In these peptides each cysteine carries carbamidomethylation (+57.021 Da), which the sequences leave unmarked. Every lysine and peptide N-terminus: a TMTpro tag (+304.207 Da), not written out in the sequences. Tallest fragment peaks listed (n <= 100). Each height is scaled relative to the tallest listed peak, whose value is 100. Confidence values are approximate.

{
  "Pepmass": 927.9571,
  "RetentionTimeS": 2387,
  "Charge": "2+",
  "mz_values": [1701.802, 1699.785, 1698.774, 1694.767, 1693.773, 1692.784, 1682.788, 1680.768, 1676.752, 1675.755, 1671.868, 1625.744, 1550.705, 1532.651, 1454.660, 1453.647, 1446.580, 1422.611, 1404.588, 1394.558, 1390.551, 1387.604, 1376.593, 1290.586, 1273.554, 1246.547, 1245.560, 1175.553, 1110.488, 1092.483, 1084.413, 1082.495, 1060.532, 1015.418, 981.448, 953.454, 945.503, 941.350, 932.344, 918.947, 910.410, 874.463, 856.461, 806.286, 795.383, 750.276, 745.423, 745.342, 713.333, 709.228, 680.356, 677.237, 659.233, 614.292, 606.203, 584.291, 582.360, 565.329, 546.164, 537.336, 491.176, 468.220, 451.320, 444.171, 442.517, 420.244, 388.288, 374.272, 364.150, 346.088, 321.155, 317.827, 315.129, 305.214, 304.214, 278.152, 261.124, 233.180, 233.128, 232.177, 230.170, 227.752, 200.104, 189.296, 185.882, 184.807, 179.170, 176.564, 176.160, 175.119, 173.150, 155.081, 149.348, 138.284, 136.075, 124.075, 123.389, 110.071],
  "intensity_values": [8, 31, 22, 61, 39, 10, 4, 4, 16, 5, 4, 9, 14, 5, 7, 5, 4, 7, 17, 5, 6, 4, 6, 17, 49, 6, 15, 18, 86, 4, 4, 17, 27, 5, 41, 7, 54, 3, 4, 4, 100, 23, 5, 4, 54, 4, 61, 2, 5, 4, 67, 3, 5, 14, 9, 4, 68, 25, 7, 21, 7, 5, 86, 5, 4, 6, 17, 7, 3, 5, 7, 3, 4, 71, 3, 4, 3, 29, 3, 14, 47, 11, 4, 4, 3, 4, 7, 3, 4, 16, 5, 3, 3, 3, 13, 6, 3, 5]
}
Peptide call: PYDDDAEYMK
Posterior probability: 99%
Alternatives: nothing close
PTMs: only the fixed ones
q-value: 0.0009
Taxon: Homo sapiens
Annotation: imm Y (136.08) | tag ion (305.21) | int(DDD) (346.09) | int(AEY) (364.15) | a1 (374.27) | y1 (451.32) | a2 (537.34) | b2 (565.33) | y2 (582.36) | b3 (680.36) | y3 (745.42) | b4 (795.38) | y4-H2O (856.46) | y4 (874.46) | b5 (910.41) | precursor-H2O^2+ (918.95) | y5 (945.50) | a6 (953.45) | b6 (981.45) | y6 (1060.53) | a7 (1082.50) | b7-H2O (1092.48) | b7 (1110.49) | y7 (1175.55) | a8 (1245.56) | b8 (1273.55) | y8 (1290.59) | a9 (1376.59) | b9 (1404.59) | y9 (1453.65) | y9 iso1 (1454.66)

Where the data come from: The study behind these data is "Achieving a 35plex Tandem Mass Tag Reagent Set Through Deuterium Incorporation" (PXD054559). The material is from Homo sapiens. The sample: material: cells. Digested with trypsin. Tandem mass spectra were obtained by HCD.